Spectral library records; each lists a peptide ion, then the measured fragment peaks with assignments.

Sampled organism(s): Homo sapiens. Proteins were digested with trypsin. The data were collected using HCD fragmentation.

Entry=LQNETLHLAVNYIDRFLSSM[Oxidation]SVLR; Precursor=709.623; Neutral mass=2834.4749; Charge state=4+
| m/e | Relative | label |
| ----- | ----- | ----- |
| 110.072 | 161 | H immonium |
| 131.118 | 505 |  |
| 136.076 | 153 | Y immonium |
| 175.119 | 97 | y1 |
| 197.129 | 75 |  |
| 208.096 | 107 |  |
| 214.155 | 74 | a2 |
| 223.108 | 118 |  |
| 225.123 | 319 | b2-17 |
| 242.150 | 926 | b2 |
| 244.093 | 145 | int NE |
| 251.102 | 82 |  |
| 251.150 | 74 | int LH |
| 327.129 | 112 | int NET-18 |
| 337.023 | 136 |  |
| 345.140 | 89 | int NET |
| 355.234 | 170 |  |
| 418.715 | 100 | b7^2 |
| 440.216 | 86 |  |
| 474.303 | 75 | y4 |
| 595.284 | 105 |  |
| 606.331 | 97 | y10^2 |
| 663.846 | 121 | y11^2 |
| 692.054 | 117 |  |
| 705.623 | 127 |  |
| 705.867 | 89 |  |
| 713.041 | 197 | y18^3 |
| 720.385 | 148 | y12^2 |
| 720.889 | 153 | y12^2 M+1 |
| 769.916 | 79 | y13-64^2 |
| 779.403 | 91 |  |
| 784.427 | 124 | y20^3 |
| 795.402 | 80 | y7 |
| 801.917 | 185 | y13^2 |
| 821.426 | 74 |  |
| 826.945 | 138 | y14-64^2 |
| 827.439 | 187 | y21^3 |
| 838.444 | 75 |  |
| 844.121 | 318 |  |
| 853.778 | 83 |  |
| 854.444 | 100 |  |
| 858.942 | 409 | y14^2 |
| 860.100 | 279 |  |
| 865.451 | 1000 | y22^3 |
| 876.479 | 95 |  |
| 876.968 | 117 |  |
| 881.136 | 134 |  |
| 896.460 | 91 |  |
| 902.144 | 121 |  |
| 902.465 | 615 |  |
| 908.134 | 122 | y23^3 |
| 908.471 | 428 |  |
| 911.984 | 188 |  |
| 912.493 | 286 |  |
| 943.993 | 495 | y16^2 |
| 962.528 | 104 |  |
| 963.536 | 241 |  |
| 968.537 | 186 | y17-64^2 |
| 1000.538 | 394 | y17^2 |
| 1037.075 | 130 |  |
| 1062.608 | 150 |  |
| 1069.068 | 332 | y18^2 |
| 1175.686 | 195 |  |
| 1176.677 | 208 |  |
How sure: confident, 99%

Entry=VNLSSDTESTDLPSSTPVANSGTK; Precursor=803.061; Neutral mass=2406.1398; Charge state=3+
| m/e | Relative | label |
| ----- | ----- | ----- |
| 157.098 | 83 | int PS-28 |
| 169.134 | 37 |  |
| 171.077 | 34 |  |
| 185.093 | 136 | int PS |
| 197.093 | 32 | b2-17 |
| 214.120 | 319 | b2 |
| 217.083 | 32 | int DT |
| 228.137 | 29 | int NL |
| 236.104 | 76 |  |
| 254.116 | 84 | int PSS-18 |
| 272.125 | 33 | int PSS |
| 286.104 | 36 | int SDT-18 |
| 304.116 | 55 | int SDT |
| 327.166 | 35 |  |
| 327.204 | 94 | b3 |
| 337.151 | 43 |  |
| 355.163 | 136 |  |
| 369.215 | 37 | int TPVA |
| 373.176 | 68 | int PSST |
| 387.213 | 262 | y8^2 |
| 392.217 | 49 | y4 |
| 414.235 | 64 | b4 |
| 415.149 | 34 |  |
| 433.161 | 38 | int SDTE |
| 450.236 | 39 |  |
| 499.728 | 33 |  |
| 506.258 | 71 | y5 |
| 520.192 | 36 |  |
| 555.287 | 79 |  |
| 564.291 | 20 | y12-18^2 |
| 573.297 | 372 | y12^2 |
| 577.298 | 184 | y6 |
| 616.296 | 55 | b6 |
| 676.365 | 70 | y7 |
| 717.343 | 39 | b7 |
| 736.262 | 32 |  |
| 755.412 | 52 | y8-18 |
| 756.393 | 35 | y8-17 |
| 773.420 | 1000 | y8 |
| 805.286 | 34 |  |
| 823.306 | 36 |  |
| 828.377 | 39 | b8-18 |
| 829.370 | 31 | b8-17 |
| 846.383 | 90 | b8 |
| 874.468 | 123 | y9 |
| 900.364 | 38 |  |
| 918.378 | 34 |  |
| 933.422 | 40 | b9 |
| 936.387 | 41 |  |
| 961.494 | 172 | y10 |
| 999.450 | 34 |  |
| 1048.532 | 159 | y11 |
| 1058.503 | 32 |  |
| 1109.563 | 112 |  |
| 1127.583 | 80 | y12-18 |
| 1128.571 | 51 |  |
| 1131.484 | 53 | b11-18 |
| 1132.486 | 57 | b11-18 M+1 |
| 1145.586 | 651 | y12 |
| 1149.500 | 221 | b11 |
| 1227.553 | 31 |  |
| 1244.570 | 37 | b12-18 |
| 1245.575 | 48 | b12-18 M+1 |
| 1262.592 | 73 | b12 |
How sure: confident, 99%

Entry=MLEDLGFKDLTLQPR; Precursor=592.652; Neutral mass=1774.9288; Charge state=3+
| m/e | Relative | label |
| ----- | ----- | ----- |
| 102.328 | 42 |  |
| 104.053 | 325 | M immonium |
| 120.081 | 416 | F immonium |
| 129.065 | 43 |  |
| 129.102 | 342 |  |
| 136.076 | 121 |  |
| 143.117 | 63 | int LG-28 |
| 169.134 | 48 |  |
| 171.113 | 56 | int LG |
| 172.115 | 361 |  |
| 175.119 | 198 | y1 |
| 199.108 | 60 |  |
| 199.181 | 55 |  |
| 201.124 | 75 | int DL-28 |
| 215.140 | 47 | int LT |
| 217.137 | 1000 | a2 |
| 228.656 | 58 |  |
| 229.118 | 77 | int DL |
| 243.133 | 62 | int LE |
| 245.078 | 75 | int ED |
| 245.131 | 94 | b2 |
| 272.171 | 268 | y2 |
| 285.010 | 68 |  |
| 286.669 | 54 |  |
| 299.061 | 55 |  |
| 355.070 | 219 |  |
| 358.161 | 100 | int LED |
| 368.922 | 62 |  |
| 397.174 | 63 |  |
| 400.231 | 72 | y3 |
| 485.789 | 97 | y8^2 |
| 513.318 | 184 | y4 |
| 587.828 | 154 | y10^2 |
| 604.328 | 68 |  |
| 614.364 | 323 | y5 |
| 627.334 | 56 |  |
| 644.373 | 181 | y11^2 |
| 644.871 | 240 | y11^2 M+1 |
| 701.891 | 105 | y12^2 |
| 727.448 | 255 | y6 |
| 757.409 | 253 | y13-18^2 |
| 766.412 | 307 | y13^2 |
| 766.900 | 279 |  |
| 822.948 | 116 | y14^2 |
| 823.457 | 319 |  |
| 824.451 | 74 | y7-18 |
| 842.475 | 547 | y7 |
| 865.435 | 59 |  |
| 970.556 | 118 | y8 |
| 1117.597 | 74 |  |
| 1174.652 | 201 | y10 |
How sure: confident, 99%

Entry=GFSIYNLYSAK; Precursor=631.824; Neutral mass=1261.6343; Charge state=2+
| m/e | Relative | label |
| ----- | ----- | ----- |
| 101.072 | 78 |  |
| 102.055 | 83 |  |
| 110.072 | 180 |  |
| 115.087 | 69 |  |
| 120.081 | 1000 | F immonium |
| 129.102 | 397 | y1-18 |
| 130.065 | 57 |  |
| 130.087 | 157 | y1-17 |
| 136.076 | 689 | Y immonium |
| 143.118 | 51 |  |
| 144.081 | 65 |  |
| 147.113 | 220 | y1 |
| 155.118 | 93 |  |
| 157.134 | 48 |  |
| 158.092 | 41 |  |
| 159.092 | 98 |  |
| 169.133 | 51 |  |
| 173.129 | 357 |  |
| 175.119 | 203 |  |
| 177.103 | 774 | a2 |
| 178.053 | 45 |  |
| 181.134 | 72 |  |
| 183.113 | 59 |  |
| 183.149 | 68 |  |
| 185.164 | 41 |  |
| 186.087 | 48 |  |
| 197.129 | 44 |  |
| 199.180 | 67 |  |
| 200.140 | 81 | y2-18 |
| 201.123 | 146 | y2-17 |
| 205.097 | 353 | b2 |
| 209.129 | 68 |  |
| 210.026 | 107 |  |
| 211.145 | 65 |  |
| 215.140 | 44 |  |
| 218.150 | 126 | y2 |
| 226.119 | 56 |  |
| 228.134 | 78 | int NL |
| 233.093 | 61 | int YS-18 |
| 244.165 | 64 |  |
| 247.108 | 58 |  |
| 249.159 | 69 | int IY-28 |
| 251.103 | 43 | int YS |
| 261.157 | 74 |  |
| 274.119 | 306 | b3-18 |
| 277.156 | 50 | int IY |
| 278.114 | 265 | int YN |
| 288.202 | 78 |  |
| 292.129 | 205 | b3 |
| 305.182 | 303 | y3 |
| 346.177 | 60 | int SIY-18 |
| 359.210 | 62 |  |
| 364.186 | 42 | int SIY |
| 387.204 | 44 | b4-18 |
| 391.198 | 239 | int IYN |
| 450.235 | 49 | y4-18 |
| 460.222 | 58 |  |
| 468.245 | 265 | y4 |
| 478.230 | 71 | int SIYN |
| 531.259 | 44 |  |
| 581.329 | 129 | y5 |
| 695.374 | 186 | y6 |
| 858.437 | 390 | y7 |
| 1058.547 | 83 | y9 |
How sure: confident, 99%

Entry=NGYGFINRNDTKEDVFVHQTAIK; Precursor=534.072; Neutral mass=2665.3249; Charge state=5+
| m/e | Relative | label |
| ----- | ----- | ----- |
| 110.072 | 295 | H immonium |
| 120.081 | 681 | F immonium |
| 127.050 | 137 |  |
| 129.102 | 634 | y1-18 |
| 130.086 | 280 | y1-17 |
| 136.076 | 1000 | Y immonium |
| 144.077 | 146 | a2 |
| 147.113 | 372 | y1 |
| 172.072 | 216 | b2 |
| 177.102 | 172 |  |
| 193.097 | 254 |  |
| 201.123 | 766 |  |
| 213.124 | 87 |  |
| 229.118 | 179 |  |
| 231.076 | 344 |  |
| 250.118 | 119 |  |
| 273.087 | 337 |  |
| 290.113 | 233 |  |
| 301.082 | 157 |  |
| 312.177 | 139 |  |
| 335.134 | 89 | b3 |
| 349.204 | 152 | y6^2 |
| 430.247 | 110 |  |
| 430.580 | 135 |  |
| 432.284 | 97 | y4 |
| 472.270 | 117 | y8^2 |
| 487.263 | 106 |  |
| 497.596 | 117 |  |
| 504.764 | 102 |  |
| 505.944 | 493 | y13^3 |
| 521.805 | 111 | y9^2 |
| 527.262 | 208 |  |
| 527.463 | 236 |  |
| 527.663 | 237 |  |
| 527.863 | 116 |  |
| 548.719 | 160 |  |
| 560.341 | 138 | y5 |
| 569.550 | 161 |  |
| 569.803 | 156 |  |
| 579.312 | 135 |  |
| 579.806 | 93 |  |
| 583.807 | 786 |  |
| 584.057 | 987 |  |
| 624.571 | 99 |  |
| 624.823 | 116 |  |
| 625.073 | 116 |  |
| 630.246 | 127 |  |
| 638.828 | 93 |  |
| 639.078 | 165 |  |
| 639.328 | 116 |  |
| 641.576 | 98 |  |
| 643.840 | 193 | y11^2 |
| 644.864 | 300 |  |
| 678.759 | 125 |  |
| 687.271 | 193 |  |
| 695.338 | 91 |  |
| 697.401 | 221 | y6 |
| 702.298 | 105 |  |
| 710.043 | 124 | y18^3 |
| 778.073 | 118 | y20^3 |
| 778.407 | 199 | y20^3 M+1 |
| 789.331 | 141 |  |
| 817.396 | 268 |  |
| 936.397 | 162 |  |
How sure: confident, 99%